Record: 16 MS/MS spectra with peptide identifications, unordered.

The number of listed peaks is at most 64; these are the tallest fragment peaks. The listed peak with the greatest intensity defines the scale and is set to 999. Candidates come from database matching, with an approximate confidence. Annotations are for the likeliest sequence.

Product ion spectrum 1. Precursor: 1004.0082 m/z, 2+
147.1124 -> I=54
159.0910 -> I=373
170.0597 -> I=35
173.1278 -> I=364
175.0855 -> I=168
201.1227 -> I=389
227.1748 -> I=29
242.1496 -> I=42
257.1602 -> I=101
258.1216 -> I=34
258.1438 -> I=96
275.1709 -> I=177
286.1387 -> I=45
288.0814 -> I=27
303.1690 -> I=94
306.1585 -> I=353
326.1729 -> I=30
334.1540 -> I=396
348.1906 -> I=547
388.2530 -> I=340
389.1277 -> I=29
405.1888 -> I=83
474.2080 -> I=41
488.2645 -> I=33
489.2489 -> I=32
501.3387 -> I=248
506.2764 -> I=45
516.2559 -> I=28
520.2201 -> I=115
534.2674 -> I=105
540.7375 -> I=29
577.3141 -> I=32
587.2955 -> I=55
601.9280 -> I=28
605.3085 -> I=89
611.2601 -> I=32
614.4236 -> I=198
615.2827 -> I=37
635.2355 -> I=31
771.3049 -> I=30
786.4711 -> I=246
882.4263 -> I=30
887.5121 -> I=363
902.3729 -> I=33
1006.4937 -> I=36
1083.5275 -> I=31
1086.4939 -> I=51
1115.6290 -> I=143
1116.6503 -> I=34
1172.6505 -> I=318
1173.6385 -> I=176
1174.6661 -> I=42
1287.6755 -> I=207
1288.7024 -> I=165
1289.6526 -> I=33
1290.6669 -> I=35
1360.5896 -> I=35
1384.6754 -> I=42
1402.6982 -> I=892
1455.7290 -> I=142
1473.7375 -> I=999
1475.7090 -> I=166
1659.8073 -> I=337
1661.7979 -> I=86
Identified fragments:
y1 +K: 147.11
y2 +Q: 275.17
y3 +L: 388.25
y4 +L: 501.34
y5 +L: 614.42
y7 +GD: 786.47
y8 +T: 887.51
y10 +LD: 1115.63
y11 +G: 1172.65
y12 +D: 1287.68
y13 +D: 1402.70
y14 +A: 1473.74
y15 +W: 1659.81
b2 +SI: 201.12
b3 +F: 348.19
b4 +W: 534.27
b5 +A: 605.31
y2-H2O: 257.16
y2-NH3: 258.14
y14-H2O: 1455.73
b4-H2O: 516.26
b5-H2O: 587.30
a2: 173.13
a4: 506.28
a5: 577.31
internal LL: 227.17
internal LQ: 242.15
internal WA: 258.12
internal DGL: 286.14
internal DDG: 288.08
internal FW-CO: 306.16
internal FW: 334.15
internal DTGD: 389.13
internal FWA: 405.19
internal FWAD: 520.22
imm. W: 159.09
Likeliest peptide: SIFWADDGLDTGDLLLQK
Conf.: confident
Specificity: one end was not made by the enzyme

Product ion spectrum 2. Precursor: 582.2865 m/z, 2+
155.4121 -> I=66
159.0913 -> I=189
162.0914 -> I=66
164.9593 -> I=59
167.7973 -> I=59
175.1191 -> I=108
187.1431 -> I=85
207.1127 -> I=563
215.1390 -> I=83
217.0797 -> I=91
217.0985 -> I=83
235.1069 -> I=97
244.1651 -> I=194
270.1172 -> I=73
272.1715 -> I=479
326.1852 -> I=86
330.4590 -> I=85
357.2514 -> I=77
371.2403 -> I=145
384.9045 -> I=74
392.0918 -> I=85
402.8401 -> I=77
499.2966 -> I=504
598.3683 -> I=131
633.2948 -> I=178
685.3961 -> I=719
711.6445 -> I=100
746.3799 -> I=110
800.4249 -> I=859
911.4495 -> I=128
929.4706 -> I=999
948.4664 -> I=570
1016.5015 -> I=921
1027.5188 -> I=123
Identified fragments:
y1 +R: 175.12
y2 +P: 272.17
y3 +V: 371.24
y4 +Q: 499.30
y5 +V: 598.37
y6 +S: 685.40
y7 +D: 800.42
y8 +E: 929.47
y9 +S: 1016.50
b2 +FS: 235.11
y8-H2O: 911.45
b2-H2O: 217.10
a2: 207.11
internal SE: 217.08
Likeliest peptide: FSEDSVQVPR
Conf.: confident
Specificity: one end was not made by the enzyme

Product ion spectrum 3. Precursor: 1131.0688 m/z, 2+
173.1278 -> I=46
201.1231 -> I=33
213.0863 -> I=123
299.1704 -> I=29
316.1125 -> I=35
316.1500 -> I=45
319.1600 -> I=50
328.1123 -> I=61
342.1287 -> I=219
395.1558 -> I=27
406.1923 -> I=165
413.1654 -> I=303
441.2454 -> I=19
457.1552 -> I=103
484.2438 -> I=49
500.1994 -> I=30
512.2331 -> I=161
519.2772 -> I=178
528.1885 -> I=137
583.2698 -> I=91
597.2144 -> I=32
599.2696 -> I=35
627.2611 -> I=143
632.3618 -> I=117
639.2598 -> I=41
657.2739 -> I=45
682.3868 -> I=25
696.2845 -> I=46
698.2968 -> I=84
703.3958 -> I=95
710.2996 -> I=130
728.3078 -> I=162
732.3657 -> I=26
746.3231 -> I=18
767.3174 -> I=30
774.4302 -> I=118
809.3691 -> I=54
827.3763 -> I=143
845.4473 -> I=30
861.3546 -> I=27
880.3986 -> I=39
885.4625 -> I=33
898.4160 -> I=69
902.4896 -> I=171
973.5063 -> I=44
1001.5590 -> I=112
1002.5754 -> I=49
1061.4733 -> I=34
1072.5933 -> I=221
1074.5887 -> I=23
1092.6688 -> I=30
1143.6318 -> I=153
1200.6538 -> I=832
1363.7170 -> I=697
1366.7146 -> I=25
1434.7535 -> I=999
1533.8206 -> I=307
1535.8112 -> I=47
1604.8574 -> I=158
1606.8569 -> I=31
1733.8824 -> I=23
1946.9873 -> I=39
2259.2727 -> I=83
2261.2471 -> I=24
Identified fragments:
y3 +GDK: 319.16
y4 +S: 406.19
y5 +L: 519.28
y6 +I: 632.36
y7 +A: 703.40
y8 +A: 774.43
y9 +Q: 902.49
y10 +V: 1001.56
y11 +A: 1072.59
y12 +A: 1143.63
y13 +G: 1200.65
y14 +Y: 1363.72
y15 +A: 1434.75
y16 +V: 1533.82
y17 +A: 1604.86
b2 +SI: 201.12
b3 +N(+0.98): 316.15
b6 +PDE: 657.27
b7 +A: 728.31
b8 +V: 827.38
b9 +A: 898.42
b10 +Y: 1061.47
y9-NH3: 885.46
b6-H2O: 639.26
b7-H2O: 710.30
b8-H2O: 809.37
b9-H2O: 880.40
a2: 173.13
internal N(+0.98)P: 213.09
internal AVQ: 299.17
internal DEA: 316.11
internal N(+0.98)PD: 328.11
internal PDE: 342.13
internal PDEA: 413.17
internal N(+0.98)PDE: 457.16
internal PDEAV: 512.23
internal PDEAVA: 583.27
Likeliest peptide: SIN(+0.98)PDEAVAYGAAVQAAILSGDK
Conf.: confident

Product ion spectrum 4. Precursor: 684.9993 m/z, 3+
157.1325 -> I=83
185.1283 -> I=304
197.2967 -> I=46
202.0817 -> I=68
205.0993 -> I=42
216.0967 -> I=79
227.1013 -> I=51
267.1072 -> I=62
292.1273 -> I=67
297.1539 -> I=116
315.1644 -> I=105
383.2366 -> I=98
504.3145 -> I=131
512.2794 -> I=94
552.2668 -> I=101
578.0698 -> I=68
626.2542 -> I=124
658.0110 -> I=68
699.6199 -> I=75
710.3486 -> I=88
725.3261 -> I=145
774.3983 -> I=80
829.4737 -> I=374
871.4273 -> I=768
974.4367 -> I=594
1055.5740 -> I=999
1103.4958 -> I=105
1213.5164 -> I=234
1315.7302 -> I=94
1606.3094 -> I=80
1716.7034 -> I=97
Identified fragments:
y3 +HVK: 383.24
y4 +E: 512.28
y7 +PFD: 871.43
y8 +C: 974.44
b2 +IA: 185.13
b6: 710.35
y10-NH3: 1213.52
a2: 157.13
internal SQ: 216.10
internal EH: 267.11
internal QY: 292.13
internal PFDEH: 626.25
internal PFDEHV: 725.33
Likeliest peptide: IAFSQYLQQCPFDEHVK
Conf.: fairly confident
Specificity: one end was not made by the enzyme

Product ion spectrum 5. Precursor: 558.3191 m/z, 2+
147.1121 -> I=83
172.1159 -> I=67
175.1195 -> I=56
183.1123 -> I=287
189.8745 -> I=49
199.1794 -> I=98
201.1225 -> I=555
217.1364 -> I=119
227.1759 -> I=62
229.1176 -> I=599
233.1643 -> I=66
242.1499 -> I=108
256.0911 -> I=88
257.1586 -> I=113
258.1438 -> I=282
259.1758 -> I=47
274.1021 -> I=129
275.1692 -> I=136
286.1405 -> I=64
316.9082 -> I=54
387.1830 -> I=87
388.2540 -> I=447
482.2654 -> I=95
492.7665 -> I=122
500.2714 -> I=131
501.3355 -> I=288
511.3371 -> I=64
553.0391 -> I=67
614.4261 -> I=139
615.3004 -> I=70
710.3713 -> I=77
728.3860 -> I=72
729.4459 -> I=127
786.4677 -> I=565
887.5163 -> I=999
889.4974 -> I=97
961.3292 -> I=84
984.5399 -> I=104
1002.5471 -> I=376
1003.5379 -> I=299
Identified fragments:
y1 +K: 147.11
y2 +Q: 275.17
y3 +L: 388.25
y4 +L: 501.34
y5 +L: 614.43
y6 +D: 729.45
y7 +G: 786.47
y8 +T: 887.52
y9 +D: 1002.55
b2 +LD: 229.12
b4 +TG: 387.18
b6 +DL: 615.30
b7 +L: 728.39
y2-H2O: 257.16
y2-NH3: 258.14
y9-H2O: 984.54
y9-H2O 2+: 492.77
b7-H2O: 710.37
a2: 201.12
internal LL-CO: 199.18
internal LL: 227.18
internal LQ: 242.15
internal DTG-H2O: 256.09
internal DTG: 274.10
internal GDL: 286.14
Likeliest peptide: LDTGDLLLQK
Conf.: confident
Specificity: one end was not made by the enzyme

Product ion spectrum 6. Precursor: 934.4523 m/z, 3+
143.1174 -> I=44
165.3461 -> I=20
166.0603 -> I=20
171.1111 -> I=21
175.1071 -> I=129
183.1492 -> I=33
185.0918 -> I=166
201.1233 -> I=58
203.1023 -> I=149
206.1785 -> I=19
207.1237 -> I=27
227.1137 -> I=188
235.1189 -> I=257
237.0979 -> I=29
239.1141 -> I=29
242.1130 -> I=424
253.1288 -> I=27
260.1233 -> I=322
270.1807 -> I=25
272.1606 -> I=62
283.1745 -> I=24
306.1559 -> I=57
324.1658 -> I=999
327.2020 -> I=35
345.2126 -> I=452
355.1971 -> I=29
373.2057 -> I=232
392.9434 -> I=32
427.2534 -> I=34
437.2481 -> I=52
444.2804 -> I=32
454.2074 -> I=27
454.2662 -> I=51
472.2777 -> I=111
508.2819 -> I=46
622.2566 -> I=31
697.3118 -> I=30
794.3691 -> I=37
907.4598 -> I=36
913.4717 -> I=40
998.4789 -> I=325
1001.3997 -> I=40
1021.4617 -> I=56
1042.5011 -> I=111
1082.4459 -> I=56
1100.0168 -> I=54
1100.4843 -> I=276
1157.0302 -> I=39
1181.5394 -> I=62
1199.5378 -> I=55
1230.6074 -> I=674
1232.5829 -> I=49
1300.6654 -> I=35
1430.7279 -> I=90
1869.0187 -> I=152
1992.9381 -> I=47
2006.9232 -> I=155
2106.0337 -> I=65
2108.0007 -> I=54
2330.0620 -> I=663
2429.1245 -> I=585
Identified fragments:
y2 +HA: 227.11
y3 +P: 324.17
y4 +L: 437.25
y5 +A: 508.28
y11: 1230.61
y13 +TV: 1430.73
y20 2+: 1042.50
y21 2+ +D: 1100.02
y22 +M: 2330.06
y23 +V: 2429.12
b2 +TT: 203.10
b3 +G: 260.12
b4 +I: 373.21
b5 +V: 472.28
y3-H2O: 306.16
b2-H2O: 185.09
b3-H2O: 242.11
b4-H2O: 355.20
b5-H2O: 454.27
a2: 175.11
a4: 345.21
a5: 444.28
internal GI-CO: 143.12
internal GI: 171.11
internal VT: 201.12
internal PH-CO: 207.12
internal PH: 235.12
internal TH: 239.11
internal GIV: 270.18
internal TGI: 272.16
Likeliest peptide: TTGIVMDSGDGVTHTVPIYEGYALPHA
Conf.: fairly confident
Specificity: one end was not made by the enzyme

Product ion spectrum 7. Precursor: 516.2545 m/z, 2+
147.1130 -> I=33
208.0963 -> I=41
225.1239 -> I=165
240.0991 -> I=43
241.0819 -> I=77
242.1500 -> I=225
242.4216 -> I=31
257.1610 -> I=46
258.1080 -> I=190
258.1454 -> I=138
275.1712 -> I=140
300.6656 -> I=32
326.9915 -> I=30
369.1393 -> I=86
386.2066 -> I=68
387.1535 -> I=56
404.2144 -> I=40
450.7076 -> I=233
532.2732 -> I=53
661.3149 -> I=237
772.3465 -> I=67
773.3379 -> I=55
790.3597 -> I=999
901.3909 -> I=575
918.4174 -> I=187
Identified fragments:
y1 +K: 147.11
y2 +Q: 275.17
y3 +E: 404.21
y4 +Q: 532.27
y5 +E: 661.31
y6 +E: 790.36
y7 +Q: 918.42
b2 +LQ: 242.15
y2-H2O: 257.16
y2-NH3: 258.15
y3-H2O: 386.21
y6-H2O: 772.35
y6-NH3: 773.34
y7-NH3: 901.39
y7-H2O 2+: 450.71
b2-NH3: 225.12
internal QE-H2O: 240.10
internal QE: 258.11
internal QEE-H2O: 369.14
internal QEE: 387.15
Likeliest peptide: LQEEQEQK
Conf.: confident
Specificity: one end was not made by the enzyme

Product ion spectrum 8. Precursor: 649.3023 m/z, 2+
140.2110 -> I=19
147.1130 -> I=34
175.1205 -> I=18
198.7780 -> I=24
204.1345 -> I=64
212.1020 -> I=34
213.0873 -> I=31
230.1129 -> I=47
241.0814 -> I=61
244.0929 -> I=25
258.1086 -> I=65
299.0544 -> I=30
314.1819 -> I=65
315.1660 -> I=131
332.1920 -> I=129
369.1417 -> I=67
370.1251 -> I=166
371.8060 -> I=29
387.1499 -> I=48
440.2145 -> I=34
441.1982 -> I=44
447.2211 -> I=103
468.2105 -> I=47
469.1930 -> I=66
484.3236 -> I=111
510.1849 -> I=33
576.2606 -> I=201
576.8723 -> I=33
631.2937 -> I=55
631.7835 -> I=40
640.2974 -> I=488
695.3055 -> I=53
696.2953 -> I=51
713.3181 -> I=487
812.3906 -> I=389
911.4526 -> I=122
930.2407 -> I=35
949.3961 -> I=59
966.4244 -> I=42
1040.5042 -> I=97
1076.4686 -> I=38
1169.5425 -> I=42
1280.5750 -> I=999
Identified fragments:
y1 +K: 147.11
y2 +G: 204.13
y3 +Q: 332.19
y4 +D: 447.22
y5 +E: 576.26
y6 +H: 713.32
y7 +V: 812.39
y8 +V: 911.45
y9 +E: 1040.50
y10 +E: 1169.54
b2 +QE: 258.11
b3 +E: 387.15
b8: 966.42
y3-H2O: 314.18
y3-NH3: 315.17
y6-H2O: 695.31
y6-NH3: 696.30
b2-NH3: 241.08
b3-H2O: 369.14
b3-NH3: 370.13
b4-H2O: 468.21
b4-NH3: 469.19
b8-NH3: 949.40
b9-H2O: 1076.47
a2: 230.11
prec-H2O 2+: 640.30
internal DQ: 244.09
Likeliest peptide: QEEVVHEDQGK
Conf.: confident
Specificity: one end was not made by the enzyme

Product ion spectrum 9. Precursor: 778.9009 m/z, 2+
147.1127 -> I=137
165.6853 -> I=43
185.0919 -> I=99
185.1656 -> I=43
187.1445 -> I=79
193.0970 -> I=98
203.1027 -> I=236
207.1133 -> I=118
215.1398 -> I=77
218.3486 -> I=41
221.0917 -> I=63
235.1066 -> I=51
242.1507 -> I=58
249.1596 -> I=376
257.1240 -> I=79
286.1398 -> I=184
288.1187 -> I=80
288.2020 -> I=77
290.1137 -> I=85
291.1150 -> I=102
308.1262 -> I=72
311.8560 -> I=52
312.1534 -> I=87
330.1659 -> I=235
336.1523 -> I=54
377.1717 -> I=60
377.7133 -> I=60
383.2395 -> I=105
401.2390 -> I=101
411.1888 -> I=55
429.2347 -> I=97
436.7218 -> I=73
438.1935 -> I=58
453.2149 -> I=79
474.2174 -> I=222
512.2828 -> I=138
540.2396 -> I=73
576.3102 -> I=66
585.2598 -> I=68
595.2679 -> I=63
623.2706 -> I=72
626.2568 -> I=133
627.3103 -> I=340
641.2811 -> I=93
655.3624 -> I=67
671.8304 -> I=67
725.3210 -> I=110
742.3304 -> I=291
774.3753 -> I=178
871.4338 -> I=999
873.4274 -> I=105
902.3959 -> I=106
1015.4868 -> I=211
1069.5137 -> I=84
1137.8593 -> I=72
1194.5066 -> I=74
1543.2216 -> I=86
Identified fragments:
y1 +K: 147.11
y3 +DD: 377.17
y4 +P: 474.22
y7 +YHQ: 902.40
y8 +L: 1015.49
y11 2+ +DVI: 671.83
b2 +LT: 215.14
b3 +D: 330.17
b4 +V: 429.23
y5-NH3: 585.26
b3-H2O: 312.15
a2: 187.14
a4: 401.24
Likeliest peptide: LTDVILYHQPDDK
Conf.: confident
Specificity: one end was not made by the enzyme

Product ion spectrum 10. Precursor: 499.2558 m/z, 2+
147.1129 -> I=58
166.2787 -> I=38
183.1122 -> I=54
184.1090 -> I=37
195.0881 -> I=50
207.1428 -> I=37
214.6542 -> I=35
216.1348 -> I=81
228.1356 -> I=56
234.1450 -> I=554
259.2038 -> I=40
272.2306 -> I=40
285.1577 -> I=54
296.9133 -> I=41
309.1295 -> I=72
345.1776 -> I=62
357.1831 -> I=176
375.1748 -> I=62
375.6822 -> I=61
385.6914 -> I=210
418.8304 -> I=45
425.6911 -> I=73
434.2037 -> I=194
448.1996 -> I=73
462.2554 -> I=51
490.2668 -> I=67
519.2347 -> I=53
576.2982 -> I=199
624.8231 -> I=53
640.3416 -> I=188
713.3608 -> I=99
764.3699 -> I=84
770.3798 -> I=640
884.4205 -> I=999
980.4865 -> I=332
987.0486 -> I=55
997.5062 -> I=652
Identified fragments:
y1 +K: 147.11
y2 +S: 234.15
y4 +VE: 462.26
y5 +N: 576.30
y6 +H: 713.36
y6 2+: 357.18
y7 +G: 770.38
y7 2+: 385.69
y8 +N: 884.42
b2 +IN: 228.14
b3 +G: 285.16
b7: 764.37
y2-H2O: 216.13
y3-H2O: 345.18
y8-NH3 2+: 434.20
b5-NH3: 519.23
prec: 997.51
internal GH: 195.09
internal NGH: 309.13
Likeliest peptide: INGHNVESK
Conf.: confident
Specificity: one end was not made by the enzyme

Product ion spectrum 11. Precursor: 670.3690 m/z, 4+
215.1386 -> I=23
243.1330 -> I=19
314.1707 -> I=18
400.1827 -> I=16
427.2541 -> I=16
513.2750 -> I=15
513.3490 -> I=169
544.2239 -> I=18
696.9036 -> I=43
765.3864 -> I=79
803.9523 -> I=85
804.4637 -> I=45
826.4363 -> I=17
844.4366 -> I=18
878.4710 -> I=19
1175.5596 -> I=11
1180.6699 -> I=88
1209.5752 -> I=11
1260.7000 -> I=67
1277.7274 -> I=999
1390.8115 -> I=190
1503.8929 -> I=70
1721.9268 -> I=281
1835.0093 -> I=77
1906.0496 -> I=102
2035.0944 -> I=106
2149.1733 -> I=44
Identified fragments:
y4: 513.35
y10: 1180.67
y11 +P: 1277.73
y12 +L: 1390.81
y13 +I: 1503.89
y14 2+ +C: 803.95
y15 +D: 1721.93
y16 +L: 1835.01
y17 +A: 1906.05
y18 +E: 2035.09
y23 2+: 1260.70
b9: 844.44
b12 +LDC: 1175.56
b5-H2O: 400.18
internal TL: 215.14
internal LE: 243.13
internal LEA: 314.17
internal LLEA: 427.25
Likeliest peptide: ASGTTLLEALDCILPPTRPTDKPLR
Conf.: fairly confident
Specificity: one end was not made by the enzyme

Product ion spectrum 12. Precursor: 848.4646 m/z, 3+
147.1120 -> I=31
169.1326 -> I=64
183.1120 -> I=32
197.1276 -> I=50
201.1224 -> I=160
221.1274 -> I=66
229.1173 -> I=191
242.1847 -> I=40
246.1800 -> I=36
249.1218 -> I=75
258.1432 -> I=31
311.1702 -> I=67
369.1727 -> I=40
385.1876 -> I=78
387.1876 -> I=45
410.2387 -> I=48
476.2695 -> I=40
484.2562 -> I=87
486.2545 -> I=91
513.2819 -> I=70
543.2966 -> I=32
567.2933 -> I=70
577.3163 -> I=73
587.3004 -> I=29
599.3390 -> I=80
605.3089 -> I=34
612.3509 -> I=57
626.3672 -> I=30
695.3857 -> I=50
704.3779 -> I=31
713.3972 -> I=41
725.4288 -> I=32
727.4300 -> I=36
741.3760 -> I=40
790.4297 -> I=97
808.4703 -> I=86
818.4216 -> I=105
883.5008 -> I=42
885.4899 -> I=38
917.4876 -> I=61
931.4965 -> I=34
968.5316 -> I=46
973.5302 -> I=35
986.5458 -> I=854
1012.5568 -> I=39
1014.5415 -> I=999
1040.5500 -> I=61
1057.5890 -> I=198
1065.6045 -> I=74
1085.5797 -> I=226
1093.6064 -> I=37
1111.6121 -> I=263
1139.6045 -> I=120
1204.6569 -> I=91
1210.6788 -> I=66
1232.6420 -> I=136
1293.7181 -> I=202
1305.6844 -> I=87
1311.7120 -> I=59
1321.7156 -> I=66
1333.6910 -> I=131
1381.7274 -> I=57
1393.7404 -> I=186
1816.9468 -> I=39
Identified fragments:
y1 +K: 147.11
y2 +V: 246.18
y4 +TE: 476.27
y5 +T(+27.99): 605.31
y6 +V: 704.38
y7 +N: 818.42
y8 +V: 917.49
y9 +P: 1014.54
y10 +A: 1085.58
y10 2+: 543.30
y11 +F: 1232.64
y12 +T: 1333.69
y17: 1816.95
b2 +VE: 229.12
b4 +TG: 387.19
b5 +V: 486.25
b6 +L: 599.34
b7 +K: 727.43
b11: 1111.61
b12 +V: 1210.68
y5-H2O: 587.30
b4-H2O: 369.17
b11-H2O: 1093.61
b13-H2O: 1293.72
a2: 201.12
internal PV-CO: 169.13
internal PV: 197.13
internal TF-CO: 221.13
internal LK: 242.18
internal TF: 249.12
internal TGV: 258.14
internal PVN: 311.17
internal PGMV: 385.19
internal PVNV: 410.24
internal PGMVV: 484.26
Likeliest peptide: VETGVLKPGMVVTFAPVNVT(+27.99)TEVK
Conf.: fairly confident

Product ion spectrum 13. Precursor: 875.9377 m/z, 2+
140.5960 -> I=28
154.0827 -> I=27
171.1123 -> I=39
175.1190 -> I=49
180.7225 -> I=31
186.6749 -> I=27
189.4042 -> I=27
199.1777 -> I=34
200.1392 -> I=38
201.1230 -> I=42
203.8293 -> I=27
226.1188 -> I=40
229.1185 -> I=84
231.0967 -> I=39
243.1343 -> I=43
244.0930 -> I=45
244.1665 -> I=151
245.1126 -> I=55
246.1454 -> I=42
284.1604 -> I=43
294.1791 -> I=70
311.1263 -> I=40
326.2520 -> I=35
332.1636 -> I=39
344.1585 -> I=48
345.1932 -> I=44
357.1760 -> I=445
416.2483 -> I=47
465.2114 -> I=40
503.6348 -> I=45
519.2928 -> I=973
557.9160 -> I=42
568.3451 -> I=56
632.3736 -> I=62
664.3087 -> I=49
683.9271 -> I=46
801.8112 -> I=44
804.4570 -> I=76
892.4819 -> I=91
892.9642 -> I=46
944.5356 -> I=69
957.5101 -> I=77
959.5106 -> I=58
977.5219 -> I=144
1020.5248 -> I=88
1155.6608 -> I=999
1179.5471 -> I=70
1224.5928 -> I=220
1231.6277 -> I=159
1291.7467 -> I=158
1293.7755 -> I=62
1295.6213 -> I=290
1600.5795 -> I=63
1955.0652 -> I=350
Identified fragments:
y2 +FK: 294.18
y5 +PGA: 519.29
y6 +L: 632.37
y8 +TA: 804.46
y10 +SE: 1020.52
y12 +GM(+15.99): 1224.59
y13 +A: 1295.62
b2 +LD: 229.12
b3 +Q: 357.18
y13-CH4SO: 1231.63
a2: 201.12
internal PGA: 226.12
Likeliest peptide: LDQVAGM(+15.99)SETALPGAFK
Conf.: confident
Specificity: one end was not made by the enzyme

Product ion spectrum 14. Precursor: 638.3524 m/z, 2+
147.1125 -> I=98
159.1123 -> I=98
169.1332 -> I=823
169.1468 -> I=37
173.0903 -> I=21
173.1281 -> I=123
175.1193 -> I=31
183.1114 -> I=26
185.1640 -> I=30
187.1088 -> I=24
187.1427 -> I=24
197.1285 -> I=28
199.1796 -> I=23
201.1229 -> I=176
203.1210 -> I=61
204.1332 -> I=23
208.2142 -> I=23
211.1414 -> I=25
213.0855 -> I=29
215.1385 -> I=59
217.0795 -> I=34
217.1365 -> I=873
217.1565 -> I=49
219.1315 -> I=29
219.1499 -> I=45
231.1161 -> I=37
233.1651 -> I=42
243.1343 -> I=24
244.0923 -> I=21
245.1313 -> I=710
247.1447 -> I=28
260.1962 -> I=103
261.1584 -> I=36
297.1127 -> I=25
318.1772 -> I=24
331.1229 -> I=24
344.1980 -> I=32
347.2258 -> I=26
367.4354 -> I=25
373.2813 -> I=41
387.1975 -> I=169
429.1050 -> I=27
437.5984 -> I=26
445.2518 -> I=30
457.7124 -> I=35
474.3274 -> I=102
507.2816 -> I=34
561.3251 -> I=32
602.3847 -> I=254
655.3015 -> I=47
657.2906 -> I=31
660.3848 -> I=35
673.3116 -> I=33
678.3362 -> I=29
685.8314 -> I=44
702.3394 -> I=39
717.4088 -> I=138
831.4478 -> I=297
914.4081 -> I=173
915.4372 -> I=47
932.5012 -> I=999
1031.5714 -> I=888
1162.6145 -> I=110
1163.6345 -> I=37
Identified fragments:
y1 +K: 147.11
y2 +L: 260.20
y3 +I: 373.28
y4 +T: 474.33
y6 +GA: 602.38
y7 +D: 717.41
y8 +N: 831.45
y9 +T: 932.50
y10 +V: 1031.57
y11 +M: 1162.61
b2 +LM: 245.13
b3 +V: 344.20
b4 +T: 445.25
y10-H2O 2+: 507.28
b6-NH3: 657.29
a2: 217.14
internal AT: 173.09
internal VT-CO: 173.13
internal VT-H2O: 183.11
internal TI-CO: 187.14
internal TI-H2O: 197.13
internal VT: 201.12
internal MV-CO: 203.12
internal TI: 215.14
internal MV: 231.12
internal DGA: 244.09
internal TND: 331.12
Likeliest peptide: LMVTNDGATILK
Conf.: confident
Specificity: one end was not made by the enzyme

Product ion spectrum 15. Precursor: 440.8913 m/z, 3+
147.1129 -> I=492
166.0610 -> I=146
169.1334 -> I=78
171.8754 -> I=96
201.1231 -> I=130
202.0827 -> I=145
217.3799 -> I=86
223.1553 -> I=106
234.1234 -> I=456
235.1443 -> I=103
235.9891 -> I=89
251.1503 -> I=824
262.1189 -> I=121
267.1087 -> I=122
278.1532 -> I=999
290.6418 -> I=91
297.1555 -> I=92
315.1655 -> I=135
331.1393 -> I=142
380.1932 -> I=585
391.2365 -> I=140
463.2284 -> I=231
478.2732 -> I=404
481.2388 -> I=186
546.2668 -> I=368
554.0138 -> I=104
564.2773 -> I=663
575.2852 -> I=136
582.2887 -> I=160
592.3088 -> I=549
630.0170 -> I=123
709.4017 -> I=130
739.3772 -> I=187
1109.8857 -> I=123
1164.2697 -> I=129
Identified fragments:
y1 +K: 147.11
y2 +M: 278.15
y3 +I: 391.24
y4 +S: 478.27
y5 +N: 592.31
y6 +F: 739.38
b2 +IH: 251.15
b3 +E: 380.19
b4 +T: 481.24
b5 +T: 582.29
y5-NH3: 575.29
b4-H2O: 463.23
b5-H2O: 564.28
a2: 223.16
internal SI: 201.12
internal NS: 202.08
internal FN-CO: 234.12
internal FN: 262.12
internal HE: 267.11
internal NSI-H2O: 297.16
internal NSI: 315.17
Likeliest peptide: IHETTFNSIMK
Conf.: confident
Specificity: one end was not made by the enzyme

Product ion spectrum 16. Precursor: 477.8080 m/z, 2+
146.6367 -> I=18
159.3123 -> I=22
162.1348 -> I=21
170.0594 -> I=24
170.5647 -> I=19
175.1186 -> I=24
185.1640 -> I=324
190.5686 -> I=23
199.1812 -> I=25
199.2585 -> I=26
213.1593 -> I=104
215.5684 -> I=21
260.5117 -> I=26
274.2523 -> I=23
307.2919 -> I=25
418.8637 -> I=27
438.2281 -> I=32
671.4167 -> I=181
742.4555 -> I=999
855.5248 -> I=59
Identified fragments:
y1 +R: 175.12
y6: 671.42
y7 +A: 742.46
b2 +VI: 213.16
a2: 185.16
Likeliest peptide: VIAGLNVLR
Conf.: confident
Specificity: one end was not made by the enzyme

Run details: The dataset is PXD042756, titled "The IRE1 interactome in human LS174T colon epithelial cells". Sampled organism(s): Homo sapiens. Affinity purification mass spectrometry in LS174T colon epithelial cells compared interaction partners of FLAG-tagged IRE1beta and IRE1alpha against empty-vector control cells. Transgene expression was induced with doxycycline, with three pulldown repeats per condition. The proteins had been digested by trypsin. Note that the instrument was Q Exactive. Charge deconvolution was applied to those fragments whose charge was readable.